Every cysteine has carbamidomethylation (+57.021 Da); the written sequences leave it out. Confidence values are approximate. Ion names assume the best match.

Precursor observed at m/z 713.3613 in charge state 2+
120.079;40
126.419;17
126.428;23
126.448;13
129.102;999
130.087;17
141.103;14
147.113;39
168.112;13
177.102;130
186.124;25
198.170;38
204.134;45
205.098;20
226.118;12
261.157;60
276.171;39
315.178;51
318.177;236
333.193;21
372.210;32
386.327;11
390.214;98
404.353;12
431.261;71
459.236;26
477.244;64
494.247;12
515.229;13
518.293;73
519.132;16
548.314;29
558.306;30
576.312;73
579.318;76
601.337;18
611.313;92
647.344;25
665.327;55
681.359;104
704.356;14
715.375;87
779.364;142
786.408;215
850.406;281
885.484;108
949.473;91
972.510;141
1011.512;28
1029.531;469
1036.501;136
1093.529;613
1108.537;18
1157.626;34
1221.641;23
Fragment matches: 147.113 -> y1+ +K; 204.134 -> y2+ +G; 261.157 -> y3+ +G; 318.177 -> y4+ +G; 431.261 -> y5+ +L; 518.293 -> y6+ +S; 665.327 -> y7+ +M(ox); 779.364 -> y8+ +N; 850.406 -> y9+ +A; 949.473 -> y10+ +V; 1036.501 -> y11+ +S; 1093.529 -> y12+ +G; 1221.641 -> y13+ +K; 611.313 -> y13++; 205.098 -> b2+ +GF; 333.193 -> b3+ +K; 390.214 -> b4+ +G; 477.244 -> b5+ +S; 576.312 -> b6+ +V; 647.344 -> b7+ +A; 1108.537 -> b11+; 129.102 -> y1-H2O+; 130.087 -> y1-NH3+; 186.124 -> y2-H2O+; 715.375 -> y8-CH4SO+; 786.408 -> y9-CH4SO+; 972.510 -> y11-CH4SO+; 1029.531 -> y12-CH4SO+; 1157.626 -> y13-CH4SO+; 579.318 -> y13-CH4SO++; 315.178 -> b3-H2O+; 372.210 -> b4-H2O+; 459.236 -> b5-H2O+; 558.306 -> b6-H2O+; 177.102 -> a2+; 548.314 -> a6+; 681.359 -> precursor-CH4SO++; 704.356 -> precursor-H2O++; 276.171 -> internal-FK; 120.079 -> immonium F
Candidate peptides: {"GFKGSVANM(ox)SLGGGK": "99%"}
Calculated mass: 1424.7082 Da
Mass error: -0.1 ppm
Cleavages seen: 13 of 14
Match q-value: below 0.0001
Source protein: Uncharacterized protein (SMACR_01351, A0A8S8ZR45)
Protein positions: 285-299

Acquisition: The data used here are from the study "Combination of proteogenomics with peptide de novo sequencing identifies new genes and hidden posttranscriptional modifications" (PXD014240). Sample origin: Sordaria macrospora. Sample details: strain: R19027 (wild type); genotype: wild type; genome: PRJNA391581; material: mycelium; time: 7 days; medium: BMM liquid medium; method: trypsin digestion, pH 8. Digestion protease: trypsin.